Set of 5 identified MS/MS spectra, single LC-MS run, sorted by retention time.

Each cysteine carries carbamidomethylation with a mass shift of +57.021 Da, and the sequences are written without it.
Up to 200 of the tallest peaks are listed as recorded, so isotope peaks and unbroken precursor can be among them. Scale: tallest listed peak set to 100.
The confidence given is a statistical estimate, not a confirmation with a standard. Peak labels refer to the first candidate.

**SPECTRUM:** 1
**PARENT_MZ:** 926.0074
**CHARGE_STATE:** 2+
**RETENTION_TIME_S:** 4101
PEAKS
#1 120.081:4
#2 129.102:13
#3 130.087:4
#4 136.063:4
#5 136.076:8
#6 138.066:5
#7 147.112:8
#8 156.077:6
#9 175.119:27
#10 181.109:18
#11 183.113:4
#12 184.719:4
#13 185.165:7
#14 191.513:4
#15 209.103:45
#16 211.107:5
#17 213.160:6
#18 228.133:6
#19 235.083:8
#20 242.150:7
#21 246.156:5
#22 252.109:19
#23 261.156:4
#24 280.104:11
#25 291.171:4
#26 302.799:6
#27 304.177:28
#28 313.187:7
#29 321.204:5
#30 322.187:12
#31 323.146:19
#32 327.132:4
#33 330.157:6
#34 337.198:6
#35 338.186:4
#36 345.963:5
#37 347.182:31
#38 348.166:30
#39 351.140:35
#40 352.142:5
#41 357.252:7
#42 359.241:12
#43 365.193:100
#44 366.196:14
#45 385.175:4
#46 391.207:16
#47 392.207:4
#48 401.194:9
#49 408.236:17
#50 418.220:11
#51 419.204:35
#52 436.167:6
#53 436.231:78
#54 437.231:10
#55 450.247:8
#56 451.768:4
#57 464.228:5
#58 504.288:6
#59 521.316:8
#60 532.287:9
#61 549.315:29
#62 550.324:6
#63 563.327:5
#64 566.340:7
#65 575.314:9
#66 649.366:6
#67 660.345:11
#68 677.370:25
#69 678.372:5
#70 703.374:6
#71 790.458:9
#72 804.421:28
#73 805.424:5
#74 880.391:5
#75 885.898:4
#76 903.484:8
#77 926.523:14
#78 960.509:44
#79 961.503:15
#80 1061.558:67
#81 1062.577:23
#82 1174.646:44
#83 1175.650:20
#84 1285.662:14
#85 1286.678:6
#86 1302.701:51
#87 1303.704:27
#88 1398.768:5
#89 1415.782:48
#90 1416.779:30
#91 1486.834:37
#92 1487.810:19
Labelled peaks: 175.12 y1, 181.11 int HA-CO, 209.10 int HA, 211.11 b2-NH3, 228.13 b2, 242.15 int LQ, 246.16 y2, 252.11 int NH, 313.19 int ALQ, 322.19 int HAL, 323.15 int NHA, 337.20 a3, 347.18 b3-H2O, 348.17 b3-NH3, 359.24 y3, 365.19 b3, 366.20 b3 isotope, 408.24 a4, 418.22 b4-H2O, 419.20 b4-NH3, 436.23 b4, 437.23 b4 isotope, 450.25 int HALQ, 521.32 a5, 532.29 b5-NH3, 549.32 b5, 550.32 b5 isotope, 575.31 y5, 660.35 b6-NH3, 677.37 b6, 678.37 b6 isotope, 703.37 y6, 790.46 b7, 804.42 y7, 805.42 y7 isotope, 903.48 y8, 960.51 y9, 1061.56 y10, 1174.65 y11, 1175.65 y11 isotope, 1302.70 y12, 1303.70 y12 isotope, 1398.77 y13-NH3, 1415.78 y13, 1416.78 y13 isotope, 1486.83 y14
Rank 1: LNHALQLTGVTQSELAR
Probability correct: 0.99
Calculated monoisotopic mass: 1850.0010 Da; Mass error: -0.4 ppm; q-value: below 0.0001; Protein match: Phage repressor (PMI2423, B4EWP0); Stretches of unproven order: L1-N2, S13-E14

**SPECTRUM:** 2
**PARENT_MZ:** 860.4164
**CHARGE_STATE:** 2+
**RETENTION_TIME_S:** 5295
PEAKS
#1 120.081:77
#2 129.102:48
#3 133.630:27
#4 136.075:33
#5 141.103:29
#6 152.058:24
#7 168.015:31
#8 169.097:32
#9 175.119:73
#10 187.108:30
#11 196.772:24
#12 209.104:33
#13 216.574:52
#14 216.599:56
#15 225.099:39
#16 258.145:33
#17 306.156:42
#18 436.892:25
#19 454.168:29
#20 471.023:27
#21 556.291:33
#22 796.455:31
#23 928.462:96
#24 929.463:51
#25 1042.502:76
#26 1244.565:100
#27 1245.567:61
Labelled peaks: 120.08 F immonium, 141.10 int AP-CO, 169.10 int AP, 175.12 y1, 209.10 int AH, 225.10 int HS, 306.16 int PAH, 454.17 int HSDN, 556.29 y4, 928.46 y7, 929.46 y7 isotope, 1042.50 y8, 1244.57 y10, 1245.57 y10 isotope
Rank 1: VAPAHSDNPFQFSFR
Probability correct: 0.90
Calculated monoisotopic mass: 1718.8165 Da; Mass error: +1.0 ppm; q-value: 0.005; Protein match: Probable ATP-binding protein YheS (PMI2807, B4EYX1); Stretches of unproven order: V1-H5, S6-D7, P9-Q11, F12-F14

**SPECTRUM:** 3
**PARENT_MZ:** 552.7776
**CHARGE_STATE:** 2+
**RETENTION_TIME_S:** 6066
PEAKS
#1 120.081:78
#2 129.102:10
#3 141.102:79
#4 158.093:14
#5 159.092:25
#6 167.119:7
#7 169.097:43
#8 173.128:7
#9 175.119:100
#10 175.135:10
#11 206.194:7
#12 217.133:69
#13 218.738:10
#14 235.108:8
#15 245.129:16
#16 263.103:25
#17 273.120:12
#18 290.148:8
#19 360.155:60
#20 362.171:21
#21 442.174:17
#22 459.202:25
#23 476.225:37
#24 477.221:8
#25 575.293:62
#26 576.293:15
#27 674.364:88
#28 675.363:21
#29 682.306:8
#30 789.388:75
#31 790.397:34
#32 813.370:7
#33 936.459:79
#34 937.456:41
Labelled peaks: 120.08 F immonium, 141.10 a2, 158.09 y1-NH3, 159.09 W immonium, 169.10 b2, 175.12 y1, 217.13 int PF-CO, 235.11 int FD-CO, 245.13 int PF, 263.10 int FD, 273.12 y2-NH3, 290.15 y2, 360.16 int PFD, 362.17 int FDV, 459.20 y3-NH3, 476.23 y3, 575.29 y4, 576.29 y4 isotope, 674.36 y5, 675.36 y5 isotope, 789.39 y6, 790.40 y6 isotope, 936.46 y7, 937.46 y7 isotope
Rank 1: APFDVVWDR
Probability correct: 0.99
Calculated monoisotopic mass: 1103.5400 Da; Mass error: +0.6 ppm; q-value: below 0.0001; Protein match: Outer membrane protein assembly factor BamC (nlpB, B4EY77); Stretches of unproven order: A1-P2

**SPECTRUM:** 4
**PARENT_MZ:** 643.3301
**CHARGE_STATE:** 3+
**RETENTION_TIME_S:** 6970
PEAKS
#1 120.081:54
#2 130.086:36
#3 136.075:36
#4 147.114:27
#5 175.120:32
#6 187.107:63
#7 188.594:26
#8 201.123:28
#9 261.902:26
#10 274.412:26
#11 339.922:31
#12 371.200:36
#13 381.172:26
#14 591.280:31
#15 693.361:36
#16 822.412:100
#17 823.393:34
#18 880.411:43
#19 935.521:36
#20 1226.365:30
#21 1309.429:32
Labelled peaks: 130.09 y1-NH3, 147.11 y1, 187.11 a2, 201.12 int IS, 371.20 b3, 693.36 b6, 822.41 b7, 880.41 y8
Rank 1: DVRPPQELISAMNAQMK
Probability correct: 0.90
Calculated monoisotopic mass: 1926.9656 Da; Mass error: +1.5 ppm; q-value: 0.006; Protein match: Protein QmcA (PMI2170, B4F1N8); Stretches of unproven order: D1-R3, P4-Q6, S10-M16

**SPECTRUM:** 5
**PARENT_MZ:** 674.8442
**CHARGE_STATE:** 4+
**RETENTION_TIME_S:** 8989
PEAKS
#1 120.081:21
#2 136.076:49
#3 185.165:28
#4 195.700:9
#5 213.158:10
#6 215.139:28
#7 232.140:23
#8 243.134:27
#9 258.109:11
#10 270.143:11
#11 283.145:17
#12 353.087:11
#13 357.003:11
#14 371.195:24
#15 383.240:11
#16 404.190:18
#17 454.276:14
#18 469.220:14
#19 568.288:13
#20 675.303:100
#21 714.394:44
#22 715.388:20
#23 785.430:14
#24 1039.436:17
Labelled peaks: 120.08 F immonium, 136.08 Y immonium, 215.14 a2, 243.13 b2, 258.11 int EQ, 371.20 b3, 383.24 y3, 454.28 y4, 469.22 int PYAH, 568.29 int PYAHV, 714.39 y6, 785.43 y7
Rank 1: IEQLYPFPHDDMAQILAPYAHVK
Probability correct: 0.90
Calculated monoisotopic mass: 2695.3468 Da; Mass error: +0.3 ppm; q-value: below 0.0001; Protein match: 2-oxoglutarate dehydrogenase E1 component (sucA, B4ESQ9); Stretches of unproven order: I1-E2, L4-L16, P18-Y19, H21-K23

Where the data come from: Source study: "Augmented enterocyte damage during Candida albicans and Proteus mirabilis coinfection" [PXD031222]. Species in the dataset: Candida albicans and Proteus mirabilis HI4320. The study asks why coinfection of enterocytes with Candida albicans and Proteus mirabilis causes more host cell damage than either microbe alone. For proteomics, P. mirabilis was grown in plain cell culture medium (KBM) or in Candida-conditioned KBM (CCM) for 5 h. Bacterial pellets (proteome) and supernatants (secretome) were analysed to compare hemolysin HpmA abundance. Recorded for this sample: strain: HI4320; medium: KBM cell culture medium; treatment: none (unconditioned medium); time: 5 h. For digestion, trypsin was used. The spectra were recorded on Q Exactive HF.